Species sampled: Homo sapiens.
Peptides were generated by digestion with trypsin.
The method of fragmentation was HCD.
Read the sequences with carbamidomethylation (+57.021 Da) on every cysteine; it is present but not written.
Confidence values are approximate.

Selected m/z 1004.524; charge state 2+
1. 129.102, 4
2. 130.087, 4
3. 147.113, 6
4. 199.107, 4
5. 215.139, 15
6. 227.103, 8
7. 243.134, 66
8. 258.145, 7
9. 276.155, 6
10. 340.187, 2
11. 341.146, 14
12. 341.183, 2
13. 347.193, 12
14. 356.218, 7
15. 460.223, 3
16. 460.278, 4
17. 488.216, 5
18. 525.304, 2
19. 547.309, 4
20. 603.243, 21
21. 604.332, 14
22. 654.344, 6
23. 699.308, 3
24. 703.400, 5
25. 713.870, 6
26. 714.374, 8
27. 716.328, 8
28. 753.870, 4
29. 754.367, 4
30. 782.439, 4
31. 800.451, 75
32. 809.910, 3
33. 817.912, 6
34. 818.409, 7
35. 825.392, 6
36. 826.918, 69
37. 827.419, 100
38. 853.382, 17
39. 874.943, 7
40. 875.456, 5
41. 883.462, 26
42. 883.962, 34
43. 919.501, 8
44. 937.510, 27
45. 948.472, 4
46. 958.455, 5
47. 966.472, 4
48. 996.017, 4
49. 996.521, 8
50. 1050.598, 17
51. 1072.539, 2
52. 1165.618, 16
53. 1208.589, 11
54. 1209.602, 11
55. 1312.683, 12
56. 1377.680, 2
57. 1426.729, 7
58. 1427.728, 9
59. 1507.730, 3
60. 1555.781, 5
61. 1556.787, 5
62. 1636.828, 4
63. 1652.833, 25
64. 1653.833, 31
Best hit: LQ[+0.9840]LPENFDIHPVGSLAEK
Match probability: 99%
Cleavages seen: 16 of 17
Taxon: Homo sapiens
Measured neutral mass: 2007.033 Da
Order not shown by the fragments: L1-Q2
Fragment assignments: y15++ iso1 827.419 | y8+ 800.451 | y15++ 826.918 | b2+ 243.134 | y16++ iso1 883.962 | y15+ iso1 1653.833 | y9+ 937.510 | y16++ 883.462 | y15+ 1652.833 | internal PENFD 603.243 | y10+ 1050.598 | y11+ 1165.618 | a2+ 215.139 | internal PEN 341.146 | y6+ 604.332 | y3+ 347.193 | y12+ 1312.683 | b10+ iso1 1209.602 | b10+ 1208.589 | y13+ iso1 1427.728 | internal PENFDI 716.328 | p-NH3++ iso1 996.521 | y9-H2O+ 919.501 | y13++ iso1 714.374 | internal PE 227.103 | b3+ 356.218 | y16-NH3++ 874.943 | y15-NH3++ 818.409 | y13+ 1426.729 | y2-H2O+ 258.145 | y15-H2O++ 817.912 | y1+ 147.113 | y2+ 276.155 | y13++ 713.870 | y14+ iso1 1556.787 | internal PENF 488.216 | b8+ 958.455 | y14+ 1555.781 | y7+ 703.400 | y5+ 547.309 | p-NH3++ 996.017 | y1-H2O+ 129.102 | internal PE-CO 199.107 | y4+ 460.278 | y1-NH3+ 130.087 | y8-H2O+ 782.439 | internal PVGS 341.183 | internal Q[+0.9840]LP 340.187 | internal PVGSLA 525.304